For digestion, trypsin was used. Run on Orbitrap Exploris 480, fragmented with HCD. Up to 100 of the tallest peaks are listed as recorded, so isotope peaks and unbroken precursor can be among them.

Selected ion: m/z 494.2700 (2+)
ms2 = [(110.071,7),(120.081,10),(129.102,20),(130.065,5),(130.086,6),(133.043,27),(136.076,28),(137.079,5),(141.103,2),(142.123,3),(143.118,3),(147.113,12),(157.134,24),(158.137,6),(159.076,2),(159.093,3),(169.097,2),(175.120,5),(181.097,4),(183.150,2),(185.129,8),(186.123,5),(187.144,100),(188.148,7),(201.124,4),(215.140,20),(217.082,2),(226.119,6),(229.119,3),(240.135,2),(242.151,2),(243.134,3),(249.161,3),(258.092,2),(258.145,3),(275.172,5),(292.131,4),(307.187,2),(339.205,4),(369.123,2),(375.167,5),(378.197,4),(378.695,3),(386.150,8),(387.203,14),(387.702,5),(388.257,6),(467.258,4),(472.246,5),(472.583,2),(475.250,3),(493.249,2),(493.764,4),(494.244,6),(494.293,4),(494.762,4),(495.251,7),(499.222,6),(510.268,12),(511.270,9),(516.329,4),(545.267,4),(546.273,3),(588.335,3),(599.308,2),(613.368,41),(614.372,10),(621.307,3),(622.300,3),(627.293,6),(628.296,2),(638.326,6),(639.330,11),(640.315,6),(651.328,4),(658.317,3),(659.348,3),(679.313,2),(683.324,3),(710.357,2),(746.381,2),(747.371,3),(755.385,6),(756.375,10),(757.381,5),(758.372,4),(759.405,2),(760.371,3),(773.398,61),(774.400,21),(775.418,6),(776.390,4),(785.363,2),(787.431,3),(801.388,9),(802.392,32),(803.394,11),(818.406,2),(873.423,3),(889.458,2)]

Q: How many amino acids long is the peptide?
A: Residue count: 8.

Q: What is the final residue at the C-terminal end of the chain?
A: The residue is lysine (K).

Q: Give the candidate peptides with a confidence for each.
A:
  TIC[Carbamidomethyl]PQLQK	very high, 98%

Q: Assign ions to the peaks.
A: 187.144 = a2 | 773.398 = y6 | 613.368 = y5 | 133.043 = Imm-C(cam) | 774.400 = y6 M+1 | 129.102 = y1-H2O | 215.140 = b2 | 387.203 = y6 2+ | 147.113 = y1 | 614.372 = y5 M+1 | 756.375 = y6-NH3 | 386.150 = internal C[Carbamidomethyl]PQ | 188.148 = a2 M+1 | 388.257 = y3 | 226.119 = internal PQ | 130.086 = y1-NH3 | 275.172 = y2 | 757.381 = y6-NH3 M+1 | 387.702 = y6 2+ M+1 | 375.167 = b3 | 339.205 = internal PQL | 467.258 = internal PQLQ | 258.145 = y2-NH3 | 242.151 = internal QL | 258.092 = internal C[Carbamidomethyl]P | 307.187 = y5 2+

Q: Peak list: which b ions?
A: b2 and b3.

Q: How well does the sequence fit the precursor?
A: The error is +3.6 ppm, given a calculated m/z of 494.2682.